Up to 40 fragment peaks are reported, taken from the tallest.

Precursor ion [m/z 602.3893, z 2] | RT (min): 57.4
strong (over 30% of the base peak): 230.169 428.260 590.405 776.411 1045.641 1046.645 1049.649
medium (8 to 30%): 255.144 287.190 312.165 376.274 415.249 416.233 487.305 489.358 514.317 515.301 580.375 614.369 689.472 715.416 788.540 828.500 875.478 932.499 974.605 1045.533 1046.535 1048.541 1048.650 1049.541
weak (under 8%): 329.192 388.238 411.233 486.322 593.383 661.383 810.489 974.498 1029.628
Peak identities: whole tag (230.169); b1 (287.190); y1 (376.274); a2 (388.238); b2 (416.233); a3 (487.305); y2 (489.358); b3 (515.301); y3 (590.405); prec-18(2+) (593.383); b4 (614.369); y4 (689.472); b5 (715.416); y5 (788.540); b6-18 (810.489); b6 (828.500)
Peptide candidates:
* [+229.1629]-GEVVTLK[+229.1629] (99%)
Modifications: a TMT 6/10/11-plex tag on the N-terminus and a TMT 6/10/11-plex tag on K7 | Elemental formula: C49[13C]8H100N10[15N]2O15 | Precursor mass error: +0.0 ppm | Bonds covered: 6 of 6 | Species: Felis catus

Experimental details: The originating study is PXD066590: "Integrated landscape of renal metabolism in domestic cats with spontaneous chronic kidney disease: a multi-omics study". Source species: Felis catus. Experimental condition: material: kidney cortex. The protease here was trypsin. The spectra were recorded on Orbitrap Fusion Lumos.